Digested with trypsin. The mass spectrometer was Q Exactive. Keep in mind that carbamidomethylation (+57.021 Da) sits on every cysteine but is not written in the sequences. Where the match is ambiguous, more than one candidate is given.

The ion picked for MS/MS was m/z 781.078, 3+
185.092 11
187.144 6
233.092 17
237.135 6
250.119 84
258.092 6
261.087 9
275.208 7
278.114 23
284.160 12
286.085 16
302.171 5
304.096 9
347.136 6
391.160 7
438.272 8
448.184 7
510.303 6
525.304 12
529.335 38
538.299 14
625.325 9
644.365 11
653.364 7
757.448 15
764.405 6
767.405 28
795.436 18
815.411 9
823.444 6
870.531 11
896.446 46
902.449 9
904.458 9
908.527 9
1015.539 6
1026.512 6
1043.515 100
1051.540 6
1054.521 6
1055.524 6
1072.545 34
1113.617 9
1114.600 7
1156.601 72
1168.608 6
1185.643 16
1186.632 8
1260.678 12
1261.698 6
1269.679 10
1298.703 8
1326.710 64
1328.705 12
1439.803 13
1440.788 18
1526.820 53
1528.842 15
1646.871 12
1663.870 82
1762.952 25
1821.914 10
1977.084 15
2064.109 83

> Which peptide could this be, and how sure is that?
- NYSTIVHSIGILFENQSYKK: 99%

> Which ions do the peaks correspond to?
{"y2": 275.208, "y3": 438.272, "y4": 525.304, "y5": 653.364, "y6": 767.405, "y7": 896.446, "y8": 1043.515, "y9": 1156.601, "y10": 1269.679, "y11": 1326.710, "y12": 1439.803, "y13": 1526.820, "y14": 1663.870, "y15": 1762.952, "y17": 1977.084, "y18": 2064.109, "b2": 278.114, "b7": 815.411, "b8": 902.449, "b10": 1072.545, "b11": 1185.643, "b12": 1298.703, "y14-NH3": 1646.871, "y14-H2O++": 823.444, "b2-NH3": 261.087, "b3-H2O": 347.136, "b4-H2O": 448.184, "b10-H2O": 1054.521, "b10-NH3": 1055.524, "b11-NH3": 1168.608, "a2": 250.119, "internal-VH": 237.135, "internal-STI-H2O": 284.160, "internal-STI": 302.171, "internal-FEN": 391.160}